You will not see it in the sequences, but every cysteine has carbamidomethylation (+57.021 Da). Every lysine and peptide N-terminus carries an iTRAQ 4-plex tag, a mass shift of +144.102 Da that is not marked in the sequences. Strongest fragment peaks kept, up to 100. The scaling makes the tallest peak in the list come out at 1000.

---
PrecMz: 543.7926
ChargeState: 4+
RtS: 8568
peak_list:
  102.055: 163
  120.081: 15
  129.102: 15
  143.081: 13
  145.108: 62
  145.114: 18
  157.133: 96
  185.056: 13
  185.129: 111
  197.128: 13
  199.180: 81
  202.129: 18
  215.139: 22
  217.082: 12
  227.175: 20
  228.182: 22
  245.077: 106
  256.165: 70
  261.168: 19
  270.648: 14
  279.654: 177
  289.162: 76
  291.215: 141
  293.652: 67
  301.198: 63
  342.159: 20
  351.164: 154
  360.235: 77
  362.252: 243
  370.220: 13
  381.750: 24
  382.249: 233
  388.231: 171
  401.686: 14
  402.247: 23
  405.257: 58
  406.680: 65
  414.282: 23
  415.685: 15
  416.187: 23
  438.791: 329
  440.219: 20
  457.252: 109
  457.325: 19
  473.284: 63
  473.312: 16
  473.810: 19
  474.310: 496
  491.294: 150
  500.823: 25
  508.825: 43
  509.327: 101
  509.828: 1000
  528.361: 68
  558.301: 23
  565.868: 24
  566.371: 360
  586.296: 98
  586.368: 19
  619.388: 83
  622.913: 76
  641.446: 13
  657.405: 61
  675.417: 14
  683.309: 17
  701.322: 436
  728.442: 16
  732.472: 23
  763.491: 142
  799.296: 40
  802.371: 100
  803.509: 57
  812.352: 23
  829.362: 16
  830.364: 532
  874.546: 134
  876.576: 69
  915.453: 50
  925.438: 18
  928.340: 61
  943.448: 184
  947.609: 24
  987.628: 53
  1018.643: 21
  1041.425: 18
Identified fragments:
291.215 → y1
362.252 → y2
491.294 → y3
763.491 → y4
382.249 → y4++
876.576 → y5
438.791 → y5++
947.609 → y6
474.310 → y6++
1018.643 → y7
509.828 → y7++
566.371 → y8++
622.913 → y9++
202.129 → b1
289.162 → b2
388.231 → b3
799.296 → b6
928.340 → b7
1041.425 → b8
473.284 → y3-H2O
500.823 → y7-H2O++
370.220 → b3-H2O
457.252 → b4-H3PO4
586.296 → b5-H3PO4
701.322 → b6-H3PO4
830.364 → b7-H3PO4
943.448 → b8-H3PO4
261.168 → a2
360.235 → a3
143.081 → internal AA
157.133 → internal IA-CO
185.129 → internal IA
199.180 → internal LI-CO
217.082 → internal ED-CO
227.175 → internal LI
245.077 → internal ED
256.165 → internal IAA
402.247 → internal KE
457.325 → internal AIK
528.361 → internal AAIK
586.368 → internal AIKE
102.055 → immonium E
145.108 → intact tag
Leading candidate: GSVS(ph)EDELIAAIKEAK 99%
Matched intensity: 78%; Taxon: Mus musculus; Precursor neutral mass: 2171.141 Da; Order taken from the database: S4-D6

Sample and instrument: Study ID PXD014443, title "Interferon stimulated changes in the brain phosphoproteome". Species of origin: Mus musculus. Conditions of this sample: material: primary astrocytes; extract: singly phosphorylated peptides; fraction: 2. Proteins were proteolysed with trypsin. Data acquired on Q Exactive.